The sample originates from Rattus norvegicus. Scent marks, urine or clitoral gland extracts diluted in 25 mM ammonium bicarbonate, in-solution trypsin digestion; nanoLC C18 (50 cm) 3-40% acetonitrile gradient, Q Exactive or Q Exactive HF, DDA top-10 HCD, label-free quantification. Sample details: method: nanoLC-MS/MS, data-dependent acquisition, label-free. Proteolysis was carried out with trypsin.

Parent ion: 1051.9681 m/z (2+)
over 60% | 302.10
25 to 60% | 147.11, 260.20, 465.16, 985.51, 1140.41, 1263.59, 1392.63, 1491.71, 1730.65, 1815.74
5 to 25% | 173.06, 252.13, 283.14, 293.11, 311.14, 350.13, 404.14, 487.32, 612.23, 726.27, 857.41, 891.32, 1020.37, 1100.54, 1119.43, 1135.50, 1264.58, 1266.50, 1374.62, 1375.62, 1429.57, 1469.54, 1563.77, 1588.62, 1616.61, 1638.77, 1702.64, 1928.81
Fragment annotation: y1 at 147.11; b2 at 173.06; y2 at 260.20; internal-YF-28 at 283.14; internal-EY at 293.11; b3 at 302.10; internal-YF at 311.14; internal-GEY at 350.13; b4 at 465.16; y4 at 487.32; b5 at 612.23; y10 at 1100.54; b9 at 1140.41; y11 at 1263.59; y12-18 at 1374.62; y12-17 at 1375.62; y12 at 1392.63; b13 at 1469.54; y13 at 1491.71; a14 at 1588.62; b14 at 1616.61; y14 at 1638.77; b15 at 1730.65
Suggested sequence: DGEYFVEYDGGNTFNILK with a sodium ion in place of a proton (+21.982 Da) (unlocalised) (prob. 0.90)
Observed mass: 2101.922 Da